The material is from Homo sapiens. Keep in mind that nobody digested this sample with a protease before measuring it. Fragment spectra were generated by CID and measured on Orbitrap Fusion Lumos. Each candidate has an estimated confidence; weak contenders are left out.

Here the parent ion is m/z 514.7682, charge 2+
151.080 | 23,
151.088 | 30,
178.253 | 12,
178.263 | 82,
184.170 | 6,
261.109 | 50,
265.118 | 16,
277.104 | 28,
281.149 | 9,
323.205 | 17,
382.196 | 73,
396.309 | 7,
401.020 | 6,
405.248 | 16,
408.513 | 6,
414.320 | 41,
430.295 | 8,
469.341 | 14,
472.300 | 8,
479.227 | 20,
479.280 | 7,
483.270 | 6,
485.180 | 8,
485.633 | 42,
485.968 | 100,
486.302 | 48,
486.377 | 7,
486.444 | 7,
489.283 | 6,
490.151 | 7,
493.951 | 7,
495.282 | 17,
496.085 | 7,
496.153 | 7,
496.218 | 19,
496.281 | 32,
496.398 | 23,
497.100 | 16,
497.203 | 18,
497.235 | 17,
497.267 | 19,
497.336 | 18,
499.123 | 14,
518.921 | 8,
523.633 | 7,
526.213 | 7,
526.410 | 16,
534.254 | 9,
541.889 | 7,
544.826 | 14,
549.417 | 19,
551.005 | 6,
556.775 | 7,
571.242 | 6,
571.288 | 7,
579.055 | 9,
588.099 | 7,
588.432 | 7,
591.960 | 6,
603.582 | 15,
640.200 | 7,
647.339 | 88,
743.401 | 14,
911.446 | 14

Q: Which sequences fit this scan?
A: DAVTFITYV [confident, 98%]

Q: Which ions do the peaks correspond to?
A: 281.149 is y2 +YV | 382.196 is y3 +T | 495.282 is y4 +I | 743.401 is y6 +TF | 534.254 is b5 | 647.339 is b6 +I | 911.446 is b8 +TY